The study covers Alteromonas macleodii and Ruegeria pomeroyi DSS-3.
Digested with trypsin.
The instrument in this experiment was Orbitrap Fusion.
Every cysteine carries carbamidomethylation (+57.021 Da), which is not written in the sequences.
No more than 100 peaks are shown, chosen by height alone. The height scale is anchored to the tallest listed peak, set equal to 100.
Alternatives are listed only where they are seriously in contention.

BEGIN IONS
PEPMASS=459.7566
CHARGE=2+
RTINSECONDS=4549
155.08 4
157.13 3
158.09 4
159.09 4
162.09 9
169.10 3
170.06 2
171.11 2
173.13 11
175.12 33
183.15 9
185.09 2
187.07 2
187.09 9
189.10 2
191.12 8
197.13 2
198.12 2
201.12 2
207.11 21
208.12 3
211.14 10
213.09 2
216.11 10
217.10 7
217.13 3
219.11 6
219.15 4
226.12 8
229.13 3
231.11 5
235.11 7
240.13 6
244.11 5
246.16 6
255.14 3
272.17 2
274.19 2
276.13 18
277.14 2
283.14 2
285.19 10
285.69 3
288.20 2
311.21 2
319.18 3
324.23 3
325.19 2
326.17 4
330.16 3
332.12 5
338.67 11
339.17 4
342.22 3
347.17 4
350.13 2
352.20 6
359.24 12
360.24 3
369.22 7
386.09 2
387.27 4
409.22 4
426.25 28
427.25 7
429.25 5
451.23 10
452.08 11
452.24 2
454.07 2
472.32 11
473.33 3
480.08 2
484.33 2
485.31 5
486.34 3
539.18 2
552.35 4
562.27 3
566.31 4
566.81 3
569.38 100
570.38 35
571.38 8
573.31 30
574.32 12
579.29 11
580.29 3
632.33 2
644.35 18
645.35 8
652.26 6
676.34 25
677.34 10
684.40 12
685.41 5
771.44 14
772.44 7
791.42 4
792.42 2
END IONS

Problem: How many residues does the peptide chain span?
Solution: 8 residues long.

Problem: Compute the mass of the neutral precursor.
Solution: The expression (m/z − 1.00728) × 2 evaluates to 917.499 Da.

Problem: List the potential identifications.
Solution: FSDPLIAR
Confidence: 99%

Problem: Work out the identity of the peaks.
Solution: y5+ = 569.38 | y5+ isotope = 570.38 | y1+ = 175.12 | a2+ = 207.11 | y7+ = 771.44 | y3+ = 359.24 | y6+ = 684.40 | y4+ = 472.32 | y5++ = 285.19 | y5+ 2nd isotope = 571.38 | y7+ isotope = 772.44 | b2+ = 235.11 | b2-H2O+ = 217.10 | y2+ = 246.16 | y6+ isotope = 685.41 | b3-H2O+ = 332.12 | y1-NH3+ = 158.09 | y5-NH3+ = 552.35 | int. DPL = 326.17 | y5++ isotope = 285.69 | y4+ isotope = 473.33 | int. PLI = 324.23 | a2+ isotope = 208.12 | y2-NH3+ = 229.13 | y3-NH3+ = 342.22 | y3+ isotope = 360.24 | b3+ = 350.13

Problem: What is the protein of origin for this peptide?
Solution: N-formylglutamate amidohydrolase family protein (SPO3601, Q5LMG2, Ruegeria pomeroyi), residues 167 to 174.